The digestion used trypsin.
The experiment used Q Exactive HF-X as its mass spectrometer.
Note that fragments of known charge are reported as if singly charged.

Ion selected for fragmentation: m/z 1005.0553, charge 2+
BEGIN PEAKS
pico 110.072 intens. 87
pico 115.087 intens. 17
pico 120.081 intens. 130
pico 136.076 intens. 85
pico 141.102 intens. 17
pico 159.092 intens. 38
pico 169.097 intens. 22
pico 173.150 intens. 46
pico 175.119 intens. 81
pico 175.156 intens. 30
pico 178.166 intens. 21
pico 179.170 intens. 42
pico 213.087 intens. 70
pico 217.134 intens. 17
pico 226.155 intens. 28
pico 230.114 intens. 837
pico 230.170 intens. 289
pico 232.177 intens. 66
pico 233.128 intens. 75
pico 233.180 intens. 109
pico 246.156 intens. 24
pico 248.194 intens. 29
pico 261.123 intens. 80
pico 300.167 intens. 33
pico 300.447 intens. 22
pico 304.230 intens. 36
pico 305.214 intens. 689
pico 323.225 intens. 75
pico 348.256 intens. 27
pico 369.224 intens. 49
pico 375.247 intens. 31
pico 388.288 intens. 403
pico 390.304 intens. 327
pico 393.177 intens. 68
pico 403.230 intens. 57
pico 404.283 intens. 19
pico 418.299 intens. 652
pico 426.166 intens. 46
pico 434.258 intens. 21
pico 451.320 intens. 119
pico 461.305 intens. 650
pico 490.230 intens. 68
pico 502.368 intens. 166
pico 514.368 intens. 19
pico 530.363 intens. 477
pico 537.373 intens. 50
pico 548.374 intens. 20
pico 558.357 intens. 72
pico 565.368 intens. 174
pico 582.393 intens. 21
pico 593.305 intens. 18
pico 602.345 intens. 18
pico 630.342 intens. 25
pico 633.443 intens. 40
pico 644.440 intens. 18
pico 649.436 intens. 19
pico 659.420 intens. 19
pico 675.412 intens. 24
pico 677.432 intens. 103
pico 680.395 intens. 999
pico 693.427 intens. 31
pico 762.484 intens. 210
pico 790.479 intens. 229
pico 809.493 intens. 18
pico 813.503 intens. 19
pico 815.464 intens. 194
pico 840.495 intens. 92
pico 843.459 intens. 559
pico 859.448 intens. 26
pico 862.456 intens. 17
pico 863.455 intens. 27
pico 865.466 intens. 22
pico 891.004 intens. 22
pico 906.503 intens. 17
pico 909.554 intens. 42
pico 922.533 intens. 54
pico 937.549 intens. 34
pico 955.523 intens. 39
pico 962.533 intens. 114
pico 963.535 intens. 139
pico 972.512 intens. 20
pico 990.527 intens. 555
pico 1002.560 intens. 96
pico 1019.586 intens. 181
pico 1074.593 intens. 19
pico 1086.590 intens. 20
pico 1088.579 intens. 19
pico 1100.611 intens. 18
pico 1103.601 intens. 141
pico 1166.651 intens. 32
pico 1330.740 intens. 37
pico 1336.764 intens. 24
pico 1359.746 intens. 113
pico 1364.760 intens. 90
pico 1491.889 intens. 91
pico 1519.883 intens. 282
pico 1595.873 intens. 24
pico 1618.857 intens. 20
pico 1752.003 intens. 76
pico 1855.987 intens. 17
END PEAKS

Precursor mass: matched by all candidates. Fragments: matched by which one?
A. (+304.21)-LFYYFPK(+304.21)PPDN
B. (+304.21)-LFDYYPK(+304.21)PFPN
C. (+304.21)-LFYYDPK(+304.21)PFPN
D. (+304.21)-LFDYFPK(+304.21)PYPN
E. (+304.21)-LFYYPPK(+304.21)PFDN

Final answer: D, (+304.21)-LFDYFPK(+304.21)PYPN.

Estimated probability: 99%
Assignments:
680.395 → b3
230.114 → y2
305.214 → intact tag
418.299 → b1
843.459 → b4
990.527 → b5
530.363 → internal-PK(+304.21)
390.304 → a1
1519.883 → b7
790.479 → internal-PK(+304.21)PY
815.464 → a4
1019.586 → y6
565.368 → b2
502.368 → internal-PK(+304.21)-CO
120.081 → immonium F
962.533 → a5
677.432 → internal-FPK(+304.21)
1002.560 → y6-NH3
840.495 → internal-YFPK(+304.21)
1491.889 → a7
136.076 → immonium Y
261.123 → internal-PY
233.128 → internal-PY-CO
213.087 → y2-NH3
393.177 → y3
490.230 → y4
922.533 → y5
537.373 → a2
426.166 → internal-FDY
1166.651 → y7
693.427 → internal-K(+304.21)PY
972.512 → b5-H2O